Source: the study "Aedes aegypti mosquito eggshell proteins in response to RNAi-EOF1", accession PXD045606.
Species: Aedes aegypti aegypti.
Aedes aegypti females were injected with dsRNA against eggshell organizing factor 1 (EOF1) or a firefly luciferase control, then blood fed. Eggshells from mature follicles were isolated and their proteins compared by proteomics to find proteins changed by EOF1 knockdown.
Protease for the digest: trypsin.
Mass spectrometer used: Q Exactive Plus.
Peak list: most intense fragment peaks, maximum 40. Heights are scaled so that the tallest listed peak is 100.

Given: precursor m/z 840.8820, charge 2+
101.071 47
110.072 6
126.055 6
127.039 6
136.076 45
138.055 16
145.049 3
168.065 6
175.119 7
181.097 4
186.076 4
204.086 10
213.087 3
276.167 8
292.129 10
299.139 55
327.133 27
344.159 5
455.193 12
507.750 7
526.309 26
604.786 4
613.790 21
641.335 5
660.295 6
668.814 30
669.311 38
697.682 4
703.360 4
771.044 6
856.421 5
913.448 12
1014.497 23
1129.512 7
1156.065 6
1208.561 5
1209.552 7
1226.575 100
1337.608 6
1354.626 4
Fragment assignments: 175.119 y1 +R | 276.167 y2 +T | 526.309 y4 +HI | 641.335 y5 +D | 856.421 y7 +SQ | 913.448 y8 +G | 1014.497 y9 +T | 507.750 y9++ | 1129.512 y10 +D | 1226.575 y11 +P | 613.790 y11++ | 1354.626 y12 +Q | 327.133 b2 +YY | 455.193 b3 +Q | 1208.561 y11-H2O | 1209.552 y11-NH3 | 604.786 y11-H2O++ | 1337.608 y12-NH3 | 668.814 y12-H2O++ | 669.311 y12-NH3++ | 299.139 a2 | 213.087 int(PD) | 292.129 int(YQ) | 101.071 immonium Q | 110.072 immonium H | 136.076 immonium Y
Top hit: YYQPDTGSQDHITR (confidence 99%)
Chemical formula: C72H105N21O26
Calculated monoisotopic mass: 1679.7540 Da
Explained intensity: 86%
Cleavages seen: 10 of 13
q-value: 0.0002
Source protein: General odorant-binding protein 45 (Obp45, Q16S34)
Residues: 80-93
Species: Aedes aegypti
Neutral mass: 1679.749 Da
Order not fixed by the main ion series: S8-Q9, H11-I12